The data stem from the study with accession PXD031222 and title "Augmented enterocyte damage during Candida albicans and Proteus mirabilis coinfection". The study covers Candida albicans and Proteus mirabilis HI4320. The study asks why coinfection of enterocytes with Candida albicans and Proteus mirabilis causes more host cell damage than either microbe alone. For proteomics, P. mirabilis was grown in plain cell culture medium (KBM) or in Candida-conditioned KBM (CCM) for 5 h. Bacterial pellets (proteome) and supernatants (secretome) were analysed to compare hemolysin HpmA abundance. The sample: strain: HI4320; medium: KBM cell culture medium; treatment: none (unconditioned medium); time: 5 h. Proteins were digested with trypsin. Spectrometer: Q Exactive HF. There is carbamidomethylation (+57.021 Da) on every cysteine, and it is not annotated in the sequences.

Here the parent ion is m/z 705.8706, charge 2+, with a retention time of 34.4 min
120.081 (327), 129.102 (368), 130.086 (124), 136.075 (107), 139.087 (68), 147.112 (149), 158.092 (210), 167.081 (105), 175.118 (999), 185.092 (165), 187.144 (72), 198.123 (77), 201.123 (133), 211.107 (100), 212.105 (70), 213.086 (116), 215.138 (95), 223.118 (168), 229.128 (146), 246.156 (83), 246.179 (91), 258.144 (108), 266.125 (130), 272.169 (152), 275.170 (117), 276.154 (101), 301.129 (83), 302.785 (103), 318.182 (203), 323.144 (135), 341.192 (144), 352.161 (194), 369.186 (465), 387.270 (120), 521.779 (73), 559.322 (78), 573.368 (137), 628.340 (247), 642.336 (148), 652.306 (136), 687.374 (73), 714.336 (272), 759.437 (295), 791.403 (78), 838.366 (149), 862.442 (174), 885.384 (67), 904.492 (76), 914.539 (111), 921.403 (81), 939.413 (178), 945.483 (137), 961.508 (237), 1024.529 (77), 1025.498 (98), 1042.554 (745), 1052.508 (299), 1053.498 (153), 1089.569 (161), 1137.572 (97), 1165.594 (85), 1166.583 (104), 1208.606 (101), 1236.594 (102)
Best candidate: (+26.02)-EGRPGEGETLIAR (confidence 90%)
Mods: an acetaldehyde adduct on the N-terminus
Monoisotopic mass: 1409.7263 Da
Precursor error: +0.3 ppm
Share of listed intensity explained: 50%
Cleavages seen: 10 of 12
Precursor neutral mass: 1409.727 Da
Residues the ladder does not order: G5-E6, G7-E8
Assignments:
- 158.09: y_1-NH3
- 175.12: y_1
- 185.09: a_2
- 187.14: int. TL-CO
- 213.09: b_2
- 215.14: int. TL
- 229.13: y_2-NH3
- 246.16: y_2
- 341.19: a_3
- 352.16: b_3-NH3
- 369.19: b_3
- 521.78: y_10^2+
- 573.37: y_5
- 628.34: y_12^2+
- 652.31: b_6
- 759.44: y_7
- 838.37: b_8
- 921.40: b_9-H2O
- 939.41: b_9
- 945.48: y_9
- 1024.53: y_10-H2O
- 1042.55: y_10
- 1052.51: b_10
- 1165.59: b_11